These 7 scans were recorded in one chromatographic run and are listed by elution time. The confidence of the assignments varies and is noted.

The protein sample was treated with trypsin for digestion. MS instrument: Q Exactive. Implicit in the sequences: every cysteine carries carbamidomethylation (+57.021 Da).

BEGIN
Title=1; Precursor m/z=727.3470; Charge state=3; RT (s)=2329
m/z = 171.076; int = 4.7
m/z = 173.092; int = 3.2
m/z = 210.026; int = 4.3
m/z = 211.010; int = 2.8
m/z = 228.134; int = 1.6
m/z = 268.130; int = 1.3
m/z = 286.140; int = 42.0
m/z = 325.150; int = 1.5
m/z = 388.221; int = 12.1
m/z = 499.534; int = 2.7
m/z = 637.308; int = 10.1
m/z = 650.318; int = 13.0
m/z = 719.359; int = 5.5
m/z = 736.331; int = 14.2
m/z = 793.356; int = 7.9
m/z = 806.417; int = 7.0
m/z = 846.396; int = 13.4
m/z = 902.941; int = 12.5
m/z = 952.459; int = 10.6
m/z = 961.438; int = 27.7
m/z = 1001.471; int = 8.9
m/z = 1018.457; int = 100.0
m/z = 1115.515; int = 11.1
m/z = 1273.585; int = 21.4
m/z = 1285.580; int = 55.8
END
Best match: GVAM(+15.99)ITTTDPSHGSCIFPGSK with an M+1 precursor - 0.90
Calculated mass: 2178.0085 Da
Assigned peaks:
b3	228.134
y4	388.221
y12++	637.308
y14-H2O++	736.331
y16++	846.396
y17++	902.941
y9	952.459
y12	1273.585

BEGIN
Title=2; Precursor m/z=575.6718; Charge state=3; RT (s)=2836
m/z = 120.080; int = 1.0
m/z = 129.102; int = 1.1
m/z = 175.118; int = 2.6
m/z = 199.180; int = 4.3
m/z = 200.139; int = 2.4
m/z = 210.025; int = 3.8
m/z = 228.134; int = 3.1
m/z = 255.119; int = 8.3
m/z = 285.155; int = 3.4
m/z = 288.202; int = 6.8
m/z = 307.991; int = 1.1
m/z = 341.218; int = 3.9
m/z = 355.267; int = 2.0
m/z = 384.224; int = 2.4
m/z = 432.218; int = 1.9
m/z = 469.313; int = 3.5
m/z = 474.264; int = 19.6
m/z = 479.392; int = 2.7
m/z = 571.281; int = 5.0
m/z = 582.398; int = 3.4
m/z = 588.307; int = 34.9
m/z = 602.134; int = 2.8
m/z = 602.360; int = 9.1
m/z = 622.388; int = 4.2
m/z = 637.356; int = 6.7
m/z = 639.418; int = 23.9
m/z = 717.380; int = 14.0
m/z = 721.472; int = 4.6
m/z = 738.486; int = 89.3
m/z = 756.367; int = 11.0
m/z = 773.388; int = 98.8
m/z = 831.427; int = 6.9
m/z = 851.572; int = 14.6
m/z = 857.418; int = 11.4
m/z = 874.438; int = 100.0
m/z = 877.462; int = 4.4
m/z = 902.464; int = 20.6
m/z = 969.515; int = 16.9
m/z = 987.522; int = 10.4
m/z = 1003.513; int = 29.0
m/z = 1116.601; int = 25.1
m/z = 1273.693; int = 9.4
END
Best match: KLINIGVLTGQNGEIR - 0.99
Calculated mass: 1723.9945 Da
Specificity: one end was not made by the enzyme
Assigned peaks:
y1	175.118
int IN-CO	200.139
int IN	228.134
int NIG	285.155
y2	288.202
int LIN	341.218
b3	355.267
int NIGV	384.224
b4	469.313
y4	474.264
y5-NH3	571.281
b5	582.398
y5	588.307
b6-NH3	622.388
b6	639.418
b7	738.486
y7-NH3	756.367
y7	773.388
b8	851.572
y8-NH3	857.418
y8	874.438
y9-H2O	969.515
y9	987.522

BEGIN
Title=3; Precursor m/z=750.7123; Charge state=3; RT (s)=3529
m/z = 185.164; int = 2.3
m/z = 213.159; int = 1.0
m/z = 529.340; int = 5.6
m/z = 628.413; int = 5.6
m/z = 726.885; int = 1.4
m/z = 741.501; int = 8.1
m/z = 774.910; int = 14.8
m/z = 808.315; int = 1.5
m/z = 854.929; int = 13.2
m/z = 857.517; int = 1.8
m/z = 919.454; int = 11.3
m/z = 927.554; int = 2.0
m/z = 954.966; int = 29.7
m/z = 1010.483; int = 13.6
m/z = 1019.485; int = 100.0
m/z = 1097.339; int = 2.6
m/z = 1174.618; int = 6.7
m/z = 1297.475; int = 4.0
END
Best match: unidentified

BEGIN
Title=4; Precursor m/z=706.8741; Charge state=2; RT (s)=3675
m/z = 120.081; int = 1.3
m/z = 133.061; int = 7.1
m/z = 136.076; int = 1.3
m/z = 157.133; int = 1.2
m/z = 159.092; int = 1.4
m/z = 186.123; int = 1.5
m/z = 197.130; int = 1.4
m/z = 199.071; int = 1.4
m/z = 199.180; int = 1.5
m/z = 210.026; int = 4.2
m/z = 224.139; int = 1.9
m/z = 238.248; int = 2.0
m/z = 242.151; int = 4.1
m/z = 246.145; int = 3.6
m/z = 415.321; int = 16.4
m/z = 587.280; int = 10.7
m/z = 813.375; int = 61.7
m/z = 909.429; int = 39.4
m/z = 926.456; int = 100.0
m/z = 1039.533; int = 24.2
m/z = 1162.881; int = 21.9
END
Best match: LPEPDFNLIQLN - 0.80
Assigned peaks:
immonium F	120.081
y1	133.061
int IQ	242.151
y2	246.145
int PDFNL	587.280
b7	813.375
b8-NH3	909.429
b8	926.456
b9	1039.533

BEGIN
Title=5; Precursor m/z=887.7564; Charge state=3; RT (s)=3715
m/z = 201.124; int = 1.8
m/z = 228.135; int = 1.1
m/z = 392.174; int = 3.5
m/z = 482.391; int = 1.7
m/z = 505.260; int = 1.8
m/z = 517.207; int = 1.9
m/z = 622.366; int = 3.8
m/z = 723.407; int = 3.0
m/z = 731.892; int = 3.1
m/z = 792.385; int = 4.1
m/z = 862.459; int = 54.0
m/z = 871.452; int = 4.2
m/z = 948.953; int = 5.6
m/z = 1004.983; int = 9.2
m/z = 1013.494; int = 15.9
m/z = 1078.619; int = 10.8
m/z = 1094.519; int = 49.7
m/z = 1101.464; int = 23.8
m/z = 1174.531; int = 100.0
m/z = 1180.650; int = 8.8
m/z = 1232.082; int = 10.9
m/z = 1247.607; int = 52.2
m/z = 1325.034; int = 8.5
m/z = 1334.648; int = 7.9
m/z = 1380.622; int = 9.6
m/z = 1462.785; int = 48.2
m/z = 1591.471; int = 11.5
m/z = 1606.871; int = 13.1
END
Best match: SLICYQAQDLLSPCQPFLLGCR + a sodium ion in place of a proton (+21.982 Da) (site open) - 0.40
Assigned peaks:
b2	201.124
y3	392.174
y4	505.260
y7	862.459
y16++	948.953
y18++	1094.519
b9	1101.464
y19++	1174.531
y10	1247.607
y11	1334.648

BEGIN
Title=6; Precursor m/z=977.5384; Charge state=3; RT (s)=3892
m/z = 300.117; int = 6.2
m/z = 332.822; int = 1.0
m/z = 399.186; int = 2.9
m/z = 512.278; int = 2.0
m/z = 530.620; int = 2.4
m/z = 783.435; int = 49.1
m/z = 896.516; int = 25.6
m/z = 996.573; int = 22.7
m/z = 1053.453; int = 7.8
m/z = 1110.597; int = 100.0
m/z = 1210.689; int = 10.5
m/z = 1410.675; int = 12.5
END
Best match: LPAAPGAAGSGFIPSDVLVSQVLPAINGSPK - 0.60
Assigned peaks:
int PSD	300.117
int PSDV	399.186
y8	783.435
y9	896.516
b13	1110.597
y12	1210.689

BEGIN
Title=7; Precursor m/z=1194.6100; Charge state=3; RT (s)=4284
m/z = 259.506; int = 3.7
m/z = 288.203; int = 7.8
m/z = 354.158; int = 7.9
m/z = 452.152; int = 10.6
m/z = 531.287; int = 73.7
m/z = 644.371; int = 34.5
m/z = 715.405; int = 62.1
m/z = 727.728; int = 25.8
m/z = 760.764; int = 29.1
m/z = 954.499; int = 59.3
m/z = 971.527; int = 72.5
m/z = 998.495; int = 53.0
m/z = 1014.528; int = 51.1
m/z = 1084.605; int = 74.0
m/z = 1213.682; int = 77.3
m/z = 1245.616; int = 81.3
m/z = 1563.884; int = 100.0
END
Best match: no reliable match